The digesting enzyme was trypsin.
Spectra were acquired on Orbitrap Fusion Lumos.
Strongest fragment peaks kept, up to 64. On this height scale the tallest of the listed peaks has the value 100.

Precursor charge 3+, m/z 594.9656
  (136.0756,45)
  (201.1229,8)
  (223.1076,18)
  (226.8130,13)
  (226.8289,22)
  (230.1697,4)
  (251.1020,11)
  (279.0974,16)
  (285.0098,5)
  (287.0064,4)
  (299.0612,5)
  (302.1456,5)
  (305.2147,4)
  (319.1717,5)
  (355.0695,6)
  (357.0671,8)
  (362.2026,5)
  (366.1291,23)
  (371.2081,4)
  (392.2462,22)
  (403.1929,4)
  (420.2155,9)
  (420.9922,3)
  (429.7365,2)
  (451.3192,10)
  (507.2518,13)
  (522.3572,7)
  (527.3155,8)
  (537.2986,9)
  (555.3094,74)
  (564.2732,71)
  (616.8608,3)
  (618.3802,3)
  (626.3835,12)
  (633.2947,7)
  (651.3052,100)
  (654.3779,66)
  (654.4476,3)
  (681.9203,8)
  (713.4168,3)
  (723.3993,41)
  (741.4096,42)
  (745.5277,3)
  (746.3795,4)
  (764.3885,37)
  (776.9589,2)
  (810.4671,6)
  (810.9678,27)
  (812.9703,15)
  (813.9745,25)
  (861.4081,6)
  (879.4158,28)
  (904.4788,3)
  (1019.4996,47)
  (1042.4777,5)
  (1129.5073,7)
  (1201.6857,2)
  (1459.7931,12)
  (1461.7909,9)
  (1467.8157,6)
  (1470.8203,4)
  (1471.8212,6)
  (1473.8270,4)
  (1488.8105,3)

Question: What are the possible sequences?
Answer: {"(+304.21)-SYVSYDLSGSTGSR": "secure"}

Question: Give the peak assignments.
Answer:
319.1717,y3
420.2155,y4
507.2518,y5
564.2732,y6
651.3052,y7
764.3885,y8
879.4158,y9
1042.4777,y10
1129.5073,y11
392.2462,b1
555.3094,b2
654.3779,b3
741.4096,b4
904.4788,b5
1019.4996,b6
302.1456,y3-NH3
403.1929,y4-NH3
633.2947,y7-H2O
746.3795,y8-H2O
861.4081,y9-H2O
537.2986,b2-H2O
723.3993,b4-H2O
527.3155,a2
626.3835,a3
713.4168,a4
201.1229,int LS
223.1076,int SY-CO
251.1020,int SY
279.0974,int YD
366.1291,int SYD
136.0756,imm. Y
305.2147,cleaved tag

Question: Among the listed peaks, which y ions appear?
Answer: y3, y4, y5, y6, y7, y8, y9, y10 and y11.